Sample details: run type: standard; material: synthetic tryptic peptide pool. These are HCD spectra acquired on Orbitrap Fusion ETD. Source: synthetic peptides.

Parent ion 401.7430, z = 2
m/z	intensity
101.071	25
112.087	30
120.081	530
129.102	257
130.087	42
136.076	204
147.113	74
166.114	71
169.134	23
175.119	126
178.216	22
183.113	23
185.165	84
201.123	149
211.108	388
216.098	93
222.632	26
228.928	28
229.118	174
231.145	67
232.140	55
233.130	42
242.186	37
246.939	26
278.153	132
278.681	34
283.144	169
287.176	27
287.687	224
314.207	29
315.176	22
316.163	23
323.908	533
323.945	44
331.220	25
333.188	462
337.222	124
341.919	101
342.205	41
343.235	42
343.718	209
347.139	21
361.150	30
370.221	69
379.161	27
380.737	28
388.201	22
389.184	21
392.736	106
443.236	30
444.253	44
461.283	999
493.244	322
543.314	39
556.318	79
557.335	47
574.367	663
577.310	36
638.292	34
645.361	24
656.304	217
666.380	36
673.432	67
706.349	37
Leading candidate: [Acetyl]-SVIKTGR, 85%
Formula: C34H63N11O11
Calculated mass: 801.4709 Da
Mass error: +0.7 ppm
Share of listed intensity explained: 51%
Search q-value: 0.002
Observed mass: 801.471 Da
Explained peaks: 112.09 (immonium R-17) | 175.12 (y1) | 201.12 (a2) | 211.11 (b2-18) | 222.63 (y4-17^2) | 229.12 (b2) | 231.15 (y4^2) | 232.14 (y2) | 242.19 (internal IK) | 278.68 (y5-18^2) | 287.69 (y5^2) | 314.21 (a3) | 315.18 (y3-18) | 316.16 (y3-17) | 333.19 (y3) | 337.22 (y6^2) | 342.21 (b3) | 343.24 (internal IKT) | 392.74 (prec-18^2) | 444.25 (y4-17) | 461.28 (y4) | 557.34 (y5-17) | 574.37 (y5) | 673.43 (y6)